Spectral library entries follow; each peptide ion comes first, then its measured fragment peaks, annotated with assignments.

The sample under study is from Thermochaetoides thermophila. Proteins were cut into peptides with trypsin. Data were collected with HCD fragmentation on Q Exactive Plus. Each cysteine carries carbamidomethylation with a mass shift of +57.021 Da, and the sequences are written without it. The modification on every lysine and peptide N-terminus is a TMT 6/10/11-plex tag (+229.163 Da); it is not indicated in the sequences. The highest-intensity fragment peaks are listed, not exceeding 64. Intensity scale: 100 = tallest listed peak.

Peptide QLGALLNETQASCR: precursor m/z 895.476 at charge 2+
110.070 10
141.101 9
173.149 7
173.464 58
173.473 24
175.119 31 y1
230.169 100 intact tag
248.179 18
301.186 31
301.242 17
318.121 9 y2-NH3
329.237 31
330.233 26 a1
358.227 86 b1
376.274 13
397.278 7
442.321 34
471.312 32 b2
473.326 12
513.359 36
528.332 19 b3
530.309 22
544.368 8
599.369 37 b4
712.455 38 b5
722.324 22 y6
790.883 7
804.888 7
805.390 11
825.537 21 b6
839.900 10
849.966 7
851.366 8 y7
862.428 17
862.930 25
864.026 10
869.362 8
874.464 10
886.467 16 prec-H2O^2
886.961 51 prec-NH3^2
889.452 11
890.464 21
891.457 32
892.454 33
897.551 10
939.575 13 b7
965.407 23 y8
1068.621 14 b8
1078.490 33 y9
1169.669 9 b9
1191.575 26 y10
1262.614 15 y11
1274.641 12
1275.641 23
1297.719 11 b10
1319.630 66 y12
1345.676 7
1346.668 9
1432.715 63 y13
1560.773 16
1616.808 8
1631.830 20
1632.814 41
1635.822 55
ID confidence: near certain

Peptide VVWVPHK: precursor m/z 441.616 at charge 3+
110.071 9 imm(H)
120.081 5
156.076 2
159.091 30 imm(W)
166.061 6
173.149 2
173.466 4
175.119 3
183.113 1
187.086 6
207.124 5 int. PH-CO
230.170 25 intact tag
235.118 13 int. PH
248.180 6
253.129 2
256.669 2
257.170 57 y2^2
262.162 6
286.155 2 int. VW
293.699 6
296.691 3
301.243 9 a1
305.696 35 y3^2
307.696 4
329.238 29 b1
330.266 2
345.197 2
359.215 3
359.248 1 y1-NH3
375.271 3
376.275 72 y1
400.311 6 a2
427.303 3
428.306 93 b2
429.262 1
439.770 2
455.271 2
456.267 3
466.296 6
485.327 9
495.324 2 y2-H2O
497.327 3
512.331 3
513.334 55 y2
523.318 4
532.308 1
545.276 2
556.402 4
560.302 3
570.396 6
584.397 7
584.861 2
586.391 20 a3
592.375 2 y3-H2O
605.348 2
609.384 3
610.386 75 y3
613.383 4
614.385 100 b3
685.458 8 a4
709.455 2 y4
713.454 31 b4
724.356 2
726.365 3
ID confidence: near certain

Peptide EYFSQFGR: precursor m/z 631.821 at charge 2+
110.071 7
112.087 8 imm(R-NH3)
115.086 3
116.070 4
120.081 36 imm(F)
136.075 5 imm(Y)
157.108 3 y1-H2O
158.092 19 y1-NH3
172.108 4
173.149 4
173.469 7
175.119 34 y1
186.153 3
188.159 4
198.087 4 int. SQ-H2O
215.113 18 y2-NH3
216.097 6 int. SQ
230.170 42 intact tag
232.140 6 y2
247.176 11
248.180 30
331.217 18 a1
343.254 4
359.212 40 b1
362.181 18 y3-NH3
369.686 4
376.275 8
378.691 3
379.208 6 y3
494.280 8 a2
507.267 4 y4
509.288 3
522.275 32 b2
577.271 4 y5-NH3
586.341 3
594.298 14 y5
610.810 5
616.815 5
622.816 18 prec-H2O^2
623.808 3
641.348 8 a3
669.344 39 b3
728.381 5 a4
738.365 11 b4-H2O
741.368 21 y6
755.387 3
756.376 33 b4
773.404 10
838.427 3
856.440 16 a5
866.423 15 b5-H2O
884.434 52 b5
904.430 53 y7
986.479 3
1003.507 5 a6
1015.463 3
1031.502 15 b6
1033.472 21
1087.491 7
1088.509 14
1090.496 10
1104.508 30
1105.508 95
1108.517 100
ID confidence: near certain